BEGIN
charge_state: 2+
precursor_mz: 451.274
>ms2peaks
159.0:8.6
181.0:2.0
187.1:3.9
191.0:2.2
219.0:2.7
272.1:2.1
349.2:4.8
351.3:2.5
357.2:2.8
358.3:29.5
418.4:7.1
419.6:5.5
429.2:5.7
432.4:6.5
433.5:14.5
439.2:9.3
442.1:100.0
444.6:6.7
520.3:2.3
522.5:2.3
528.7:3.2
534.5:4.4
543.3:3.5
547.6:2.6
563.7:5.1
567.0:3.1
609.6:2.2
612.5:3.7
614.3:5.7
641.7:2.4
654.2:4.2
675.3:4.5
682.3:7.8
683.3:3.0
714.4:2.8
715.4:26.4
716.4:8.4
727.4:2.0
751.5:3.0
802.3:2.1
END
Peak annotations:
| m/z | ion |
|---|---|
| 442.1 | precursor-H2O++ |
| 358.3 | y7++ |
| 715.4 | y7 |
| 159.0 | a2 |
| 716.4 | y7 isotope |
| 614.3 | y6 |
| 187.1 | b2 |
| 543.3 | y5 |
| 751.5 | b8 |
ID: SVTAHLAAK(+4), very high, 98%
Mods: a SILAC label on K9
Elemental formula: C39H64[2H]4N12O12
Calculated monoisotopic mass: 900.5331 Da
Intensity explained: 59%
Protein: UDP-glucose:glycoprotein glucosyltransferase 2 (UGGT2, Q9NYU1)
Position in protein: 34-42
Taxon: Homo sapiens
Order not shown by the fragments: S1-V2, H5-A8

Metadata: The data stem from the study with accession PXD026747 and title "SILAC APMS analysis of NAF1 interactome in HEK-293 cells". Sample source (organism): Homo sapiens. Recorded for this sample: strain: Flp-In T-REx 293; material: cells; time: 3 h induction. Peptides were produced with trypsin as the protease. What were the spectra measured on? LTQ Orbitrap Elite. Fragments were measured at unit resolution, so match them within 0.5 m/z.